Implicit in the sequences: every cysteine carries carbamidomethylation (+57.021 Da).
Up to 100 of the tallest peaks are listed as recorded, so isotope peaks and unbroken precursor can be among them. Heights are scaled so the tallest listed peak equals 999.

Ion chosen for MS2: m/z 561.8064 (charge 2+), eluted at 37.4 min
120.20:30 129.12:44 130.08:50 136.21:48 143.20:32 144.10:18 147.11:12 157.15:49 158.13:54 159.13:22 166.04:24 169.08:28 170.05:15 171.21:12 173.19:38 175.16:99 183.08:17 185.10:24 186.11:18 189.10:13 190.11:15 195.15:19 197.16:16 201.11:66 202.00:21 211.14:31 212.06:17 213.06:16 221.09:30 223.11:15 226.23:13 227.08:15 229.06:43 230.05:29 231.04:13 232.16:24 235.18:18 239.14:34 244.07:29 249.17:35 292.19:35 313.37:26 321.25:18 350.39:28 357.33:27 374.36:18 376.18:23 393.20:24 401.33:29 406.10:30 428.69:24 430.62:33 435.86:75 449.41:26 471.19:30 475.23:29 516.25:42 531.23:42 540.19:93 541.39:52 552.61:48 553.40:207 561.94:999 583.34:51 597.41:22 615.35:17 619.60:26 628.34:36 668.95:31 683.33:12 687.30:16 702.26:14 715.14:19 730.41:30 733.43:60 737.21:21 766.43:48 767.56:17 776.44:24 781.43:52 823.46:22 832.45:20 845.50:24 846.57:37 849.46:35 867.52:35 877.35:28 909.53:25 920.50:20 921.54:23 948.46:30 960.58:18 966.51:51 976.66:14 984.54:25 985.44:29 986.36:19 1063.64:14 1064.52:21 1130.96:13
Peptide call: RVTPEFFAR - 99%
Formula: C52H79N15O13 | Calculated mass: 1121.5982 Da | Error: +0.1 ppm | Bond coverage: 6 of 8 | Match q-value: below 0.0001 | Observed mass: 1121.598 Da
Peak assignments: F immonium 120.20, a1 129.12, y1-H2O 157.15, y1-NH3 158.13, y1 175.16, b2-NH3 239.14, b3 357.33, y3-NH3 376.18, y3 393.20, y4 540.19, b5 583.34, b6 730.41, y6 766.43, y6 isotope 767.56, y7 867.52, b8 948.46, y8 966.51

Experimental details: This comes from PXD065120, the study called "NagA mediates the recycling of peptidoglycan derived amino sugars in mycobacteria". Source organism: Mycolicibacterium smegmatis. The sample: material: whole cells; medium: Middlebrook 7H9; time: mid-exponential phase (OD600 0.8); genotype: wild type. Protein digestion was performed with trypsin. The experiment used Orbitrap Fusion as its mass spectrometer. The fragment scans are low resolution (about ±0.5 m/z).